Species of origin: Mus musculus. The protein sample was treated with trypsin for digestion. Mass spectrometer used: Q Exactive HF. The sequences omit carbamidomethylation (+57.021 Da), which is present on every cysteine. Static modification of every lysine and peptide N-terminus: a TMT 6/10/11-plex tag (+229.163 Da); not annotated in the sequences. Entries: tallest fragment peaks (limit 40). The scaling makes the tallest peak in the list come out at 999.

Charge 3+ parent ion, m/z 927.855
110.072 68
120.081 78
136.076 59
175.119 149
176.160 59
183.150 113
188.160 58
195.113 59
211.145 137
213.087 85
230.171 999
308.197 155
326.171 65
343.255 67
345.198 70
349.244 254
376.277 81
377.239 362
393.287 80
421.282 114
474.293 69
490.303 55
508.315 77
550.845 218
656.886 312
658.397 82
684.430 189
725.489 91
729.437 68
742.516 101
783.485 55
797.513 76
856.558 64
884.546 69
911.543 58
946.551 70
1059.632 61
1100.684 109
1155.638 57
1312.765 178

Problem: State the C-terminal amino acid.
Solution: R = arginine.

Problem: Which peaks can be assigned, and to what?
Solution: y1 +R = 175.119; y4 +PIK = 742.516; y5 +N = 856.558; y7 +LM = 1100.684; y7++ = 550.845; y9 +PD = 1312.765; y9++ = 656.886; b1 +F = 377.239; b2 +P = 474.293; b4 +PL = 684.430; b5 +I = 797.513; b6 +S = 884.546; y4-NH3 = 725.489; a1 = 349.244; int PL-CO = 183.150; int PP = 195.113; int PL = 211.145; int DP = 213.087; int PPL = 308.197; int PDL = 326.171; int PPLI = 421.282; int PPLIS = 508.315; imm(F) = 120.081; intact tag = 230.171

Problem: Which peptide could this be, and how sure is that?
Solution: FPPLISINENDPDLMNPIKR
Est. probability: 99%
Runners-up: -

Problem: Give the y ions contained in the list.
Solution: y1, y4, y5, y7 and y9.

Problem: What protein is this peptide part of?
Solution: NADH-ubiquinone oxidoreductase chain 5 (Mtnd5, P03921), residues 437 to 456 (shared; other genes: 4).

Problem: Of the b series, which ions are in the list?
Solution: b1, b2, b4, b5 and b6.